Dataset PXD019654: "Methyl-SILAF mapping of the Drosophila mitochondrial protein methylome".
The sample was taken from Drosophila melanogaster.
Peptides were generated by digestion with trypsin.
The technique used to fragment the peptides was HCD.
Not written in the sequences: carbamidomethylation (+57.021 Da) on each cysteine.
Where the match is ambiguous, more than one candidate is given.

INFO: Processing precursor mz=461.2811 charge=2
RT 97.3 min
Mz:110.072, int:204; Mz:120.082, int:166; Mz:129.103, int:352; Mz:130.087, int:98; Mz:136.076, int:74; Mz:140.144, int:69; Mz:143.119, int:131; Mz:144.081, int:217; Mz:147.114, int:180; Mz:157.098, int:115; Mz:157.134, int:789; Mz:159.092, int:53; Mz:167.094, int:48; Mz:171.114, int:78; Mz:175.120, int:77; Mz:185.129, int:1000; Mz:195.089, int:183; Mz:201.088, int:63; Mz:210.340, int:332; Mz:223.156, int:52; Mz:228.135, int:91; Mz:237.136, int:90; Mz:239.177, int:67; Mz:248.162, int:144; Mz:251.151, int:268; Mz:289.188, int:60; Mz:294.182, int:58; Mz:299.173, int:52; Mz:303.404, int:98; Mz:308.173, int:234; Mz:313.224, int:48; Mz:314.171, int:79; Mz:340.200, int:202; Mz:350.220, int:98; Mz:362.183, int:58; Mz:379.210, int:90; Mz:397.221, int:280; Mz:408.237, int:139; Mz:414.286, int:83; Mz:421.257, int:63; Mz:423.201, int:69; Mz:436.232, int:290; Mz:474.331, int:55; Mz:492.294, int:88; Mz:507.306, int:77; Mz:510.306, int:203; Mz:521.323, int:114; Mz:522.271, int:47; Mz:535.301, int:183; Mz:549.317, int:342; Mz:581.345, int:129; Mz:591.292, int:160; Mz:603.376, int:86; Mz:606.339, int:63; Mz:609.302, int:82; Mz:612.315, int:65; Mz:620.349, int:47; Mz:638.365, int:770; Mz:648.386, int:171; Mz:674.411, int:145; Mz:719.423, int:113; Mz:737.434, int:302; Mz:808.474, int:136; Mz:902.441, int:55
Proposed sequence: LAVGAIGHLA, 0.99
Molecular formula: C42H72N12O11; Intensity explained: 45%; Backbone bonds with an ion: 8 of 9; Protein: AT02348p (UQCR-C2, Q9VV75); Peptide ends: one end was not made by the enzyme
Assignments: {"y3": 340.20, "y4": 397.22, "y5": 510.31, "y6": 581.35, "y7": 638.37, "y8": 737.43, "y9": 808.47, "b2": 185.13, "b8": 719.42, "y4-H2O": 379.21, "a2": 157.13, "int AVG": 228.14, "int AVGA": 299.17, "int IGH": 308.17, "int IGHL": 421.26, "H immonium": 110.07}